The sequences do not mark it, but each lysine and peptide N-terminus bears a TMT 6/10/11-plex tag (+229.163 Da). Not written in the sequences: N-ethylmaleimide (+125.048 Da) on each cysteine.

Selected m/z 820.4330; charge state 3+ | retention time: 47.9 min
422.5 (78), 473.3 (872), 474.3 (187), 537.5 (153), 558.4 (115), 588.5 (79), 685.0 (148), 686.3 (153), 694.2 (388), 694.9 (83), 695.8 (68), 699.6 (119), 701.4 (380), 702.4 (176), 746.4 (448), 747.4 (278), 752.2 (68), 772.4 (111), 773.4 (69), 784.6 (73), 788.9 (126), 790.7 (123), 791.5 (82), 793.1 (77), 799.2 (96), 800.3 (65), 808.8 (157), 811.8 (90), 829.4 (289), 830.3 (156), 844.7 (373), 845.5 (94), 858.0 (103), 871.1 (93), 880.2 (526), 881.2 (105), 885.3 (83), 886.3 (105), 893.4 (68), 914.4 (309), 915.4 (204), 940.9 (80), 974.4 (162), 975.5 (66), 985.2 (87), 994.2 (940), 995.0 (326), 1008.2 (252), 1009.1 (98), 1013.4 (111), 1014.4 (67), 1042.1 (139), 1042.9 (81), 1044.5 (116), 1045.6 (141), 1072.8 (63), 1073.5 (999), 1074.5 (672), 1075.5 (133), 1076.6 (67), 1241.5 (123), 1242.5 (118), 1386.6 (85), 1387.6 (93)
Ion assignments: 473.3 y2 | 474.3 y2 M+1 | 558.4 y8 2+ | 588.5 b4 | 694.2 y11 2+ | 701.4 y3 | 702.4 y3 M+1 | 746.4 b6 | 747.4 b6 M+1 | 772.4 y4 | 773.4 y4 M+1 | 808.8 y13 2+ | 829.4 y5 | 830.3 y5 M+1 | 844.7 b16 2+ | 871.1 b17-H2O 2+ | 880.2 b17 2+ | 893.4 y15 2+ | 974.4 b8 | 975.5 b8 M+1 | 994.2 b18 2+ | 1044.5 y7 | 1045.6 a9 | 1073.5 b9 | 1074.5 b9 M+1 | 1386.6 y11 | 1387.6 y11 M+1
Assignment: GTTVSAPMVPSSASQGACPK [99%]
Mods: only the fixed ones; Bonds covered: 12 of 19; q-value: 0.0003; Protein: LIM domain-containing protein 1 (Limd1, Q9QXD8); Residues: 286-305; Neutral mass: 2458.277 Da; Order not fixed by the main ion series: G1-V4, P10-S12, S14-Q15, P19-K20

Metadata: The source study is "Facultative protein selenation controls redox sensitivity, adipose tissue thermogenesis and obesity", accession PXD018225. The sample was obtained from Mus musculus. Tissue homogenized with TCEP and iodoacetamide or NEM alkylation, LysC/trypsin digestion, C18 SPE; nanoLC C18 180 min gradient, data-dependent MS/MS on Orbitrap (Fusion/Velos), some experiments with TMT SPS-MS3 quantitation. Digest: trypsin. Acquisition details: instrument LTQ Orbitrap Velos, fragmentation CID. The fragment scans are low resolution (about ±0.5 m/z).